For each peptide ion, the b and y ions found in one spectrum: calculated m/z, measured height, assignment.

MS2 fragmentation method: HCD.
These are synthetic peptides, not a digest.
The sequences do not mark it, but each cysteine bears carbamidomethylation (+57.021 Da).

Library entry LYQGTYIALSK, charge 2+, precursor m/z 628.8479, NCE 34
147.113: 100 = y1+
234.145: 50 = y2+
277.155: 51 = b2+
347.229: 32 = y3+
418.266: 89 = y4+
531.350: 34 = y5+
694.413: 22 = y6+
795.461: 22 = y7+
852.483: 100 = y8+
980.541: 72 = y9+
1143.604: 16 = y10+

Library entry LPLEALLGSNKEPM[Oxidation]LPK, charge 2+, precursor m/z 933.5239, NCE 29
147.113: 12 = y1+
211.144: 25 = b2+
244.166: 100 = y2+
324.228: 11 = b3+
357.250: 14 = y3+
453.271: 24 = b4+
524.308: 68 = b5+
601.338: 79 = y5+
615.332: 8 = y11++
637.392: 77 = b6+
671.874: 7 = y12++
707.392: 13 = y13++
730.380: 12 = y6+
750.476: 34 = b7+
755.403: 15 = b14++
771.913: 12 = y14++
807.497: 9 = b8+
811.945: 11 = b15++
828.455: 12 = y15++
858.475: 10 = y7+
876.982: 32 = y16++
894.529: 4 = b9+
972.518: 12 = y8+
1008.572: 6 = b10+
1059.550: 19 = y9+
1116.572: 87 = y10+
1136.667: 5 = b11+
1229.656: 42 = y11+
1265.710: 37 = b12+
1342.740: 18 = y12+
1413.777: 12 = y13+
1509.798: 7 = b14+
1542.820: 5 = y14+
1622.882: 22 = b15+
1655.904: 7 = y15+

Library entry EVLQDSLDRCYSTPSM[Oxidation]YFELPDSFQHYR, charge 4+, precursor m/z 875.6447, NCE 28
175.119: 5 = y1+
229.118: 27 = b2+
238.124: 2 = y3++
338.182: 8 = y2+
342.202: 3 = b3+
419.204: 6 = y6++
475.241: 8 = y3+
525.244: 33 = y8++
581.786: 10 = y9++
603.300: 7 = y4+
644.958: 8 = y15+++
646.307: 3 = y10++
719.841: 3 = y11++
750.368: 5 = y5+
801.373: 4 = y12++
837.400: 15 = y6+
874.891: 2 = y13++
918.406: 2 = y14++
949.917: 3 = b16++
952.427: 8 = y7+
966.933: 15 = y15++
1010.773: 2 = y24+++
1017.457: 3 = y16++
1031.448: 2 = b17++
1049.480: 100 = y8+
1053.459: 3 = y25+++
1060.973: 3 = y17++
1162.564: 14 = y9+
1291.607: 15 = y10+
1438.675: 9 = y11+
1466.658: 3 = b12+
1567.706: 6 = b13+
1601.738: 3 = y12+

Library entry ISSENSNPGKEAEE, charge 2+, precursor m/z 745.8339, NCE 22
148.060: 11 = y1+
201.123: 7 = b2+
277.103: 23 = y2+
288.155: 1 = b3+
348.140: 9 = y3+
417.198: 4 = b4+
477.183: 9 = y4+
531.241: 6 = b5+
572.267: 8 = b11++
602.260: 1 = y11++
605.278: 4 = y5+
607.786: 18 = b12++
618.273: 5 = b6+
645.776: 19 = y12++
662.299: 5 = y6+
672.307: 100 = b13++
689.292: 9 = y13++
732.316: 36 = b7+
759.352: 76 = y7+
829.369: 2 = b8+
873.395: 11 = y8+
886.390: 3 = b9+
960.427: 9 = y9+
1014.485: 9 = b10+
1074.470: 9 = y10+
1143.528: 11 = b11+
1203.512: 2 = y11+
1214.565: 28 = b12+
1290.544: 6 = y12+
1343.607: 6 = b13+
1377.576: 2 = y13+